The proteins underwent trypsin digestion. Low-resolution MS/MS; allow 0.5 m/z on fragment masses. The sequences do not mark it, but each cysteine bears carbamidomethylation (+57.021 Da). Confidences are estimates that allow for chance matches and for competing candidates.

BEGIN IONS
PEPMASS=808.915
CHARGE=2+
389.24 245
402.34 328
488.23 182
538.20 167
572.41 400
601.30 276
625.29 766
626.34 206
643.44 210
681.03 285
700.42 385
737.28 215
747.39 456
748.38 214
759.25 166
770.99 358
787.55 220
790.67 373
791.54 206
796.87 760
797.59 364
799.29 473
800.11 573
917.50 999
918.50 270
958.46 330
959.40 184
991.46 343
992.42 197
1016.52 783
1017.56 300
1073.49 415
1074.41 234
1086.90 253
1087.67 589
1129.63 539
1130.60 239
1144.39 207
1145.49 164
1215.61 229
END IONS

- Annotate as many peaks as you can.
  y4 402.34; y6 572.41; y7 643.44; y9 917.50; y10 1016.52; y11 1129.63; b3 389.24; b4 488.23; b5 601.30; b6 700.42; b11 1215.61; precursor-H2O^2+ 800.11; y9 isotope 918.50; y10 isotope 1017.56; y11 isotope 1130.60

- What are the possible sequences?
  CLDVLVNCAGIGVAR - 0.99

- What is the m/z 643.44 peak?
  The ion observed at m/z 643.44 is y7. It represents the last 7 residues (AGIGVAR), charge 1+.

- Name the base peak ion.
  That peak, m/z 917.50, is y9: the last 9 residues (NCAGIGVAR), charge 1+.